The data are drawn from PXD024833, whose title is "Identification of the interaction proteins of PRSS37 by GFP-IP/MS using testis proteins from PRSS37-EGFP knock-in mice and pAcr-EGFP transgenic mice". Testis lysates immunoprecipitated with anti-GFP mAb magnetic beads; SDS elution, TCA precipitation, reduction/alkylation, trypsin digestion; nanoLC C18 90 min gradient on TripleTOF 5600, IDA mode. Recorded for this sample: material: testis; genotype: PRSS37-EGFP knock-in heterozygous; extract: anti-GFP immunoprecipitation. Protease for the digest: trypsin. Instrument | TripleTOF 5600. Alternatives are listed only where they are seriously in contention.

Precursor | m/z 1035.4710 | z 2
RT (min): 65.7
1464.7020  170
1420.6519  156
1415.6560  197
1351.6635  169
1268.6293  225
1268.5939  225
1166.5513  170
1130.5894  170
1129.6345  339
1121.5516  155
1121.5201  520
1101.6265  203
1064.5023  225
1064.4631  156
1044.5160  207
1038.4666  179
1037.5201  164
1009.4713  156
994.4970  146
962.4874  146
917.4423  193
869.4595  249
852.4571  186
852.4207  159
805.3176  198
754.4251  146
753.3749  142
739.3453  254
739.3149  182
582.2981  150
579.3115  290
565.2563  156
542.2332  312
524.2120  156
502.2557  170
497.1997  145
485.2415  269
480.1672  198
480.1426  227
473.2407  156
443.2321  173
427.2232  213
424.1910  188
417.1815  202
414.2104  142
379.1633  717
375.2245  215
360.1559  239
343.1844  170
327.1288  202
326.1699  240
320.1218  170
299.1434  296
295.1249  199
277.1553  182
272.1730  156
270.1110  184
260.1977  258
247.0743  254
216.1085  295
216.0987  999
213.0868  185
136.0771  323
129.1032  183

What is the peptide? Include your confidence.
SQYYIM(ox)FGPDIC(cam)GFDIK (99%)

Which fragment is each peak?
260.1977 y2
375.2245 y3
579.3115 y5
739.3453 y6
852.4207 y7
1064.5023 y9
1121.5201 y10
1268.5939 y11
1415.6560 y12
216.0987 b2
379.1633 b3
542.2332 b4
129.1032 y1-H2O
524.2120 b4-H2O
270.1110 int(GPD)
320.1218 int(GFD)
326.1699 int(PDI)
424.1910 int(YIM(ox))
136.0771 Imm-Y

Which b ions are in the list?
b2, b3 and b4.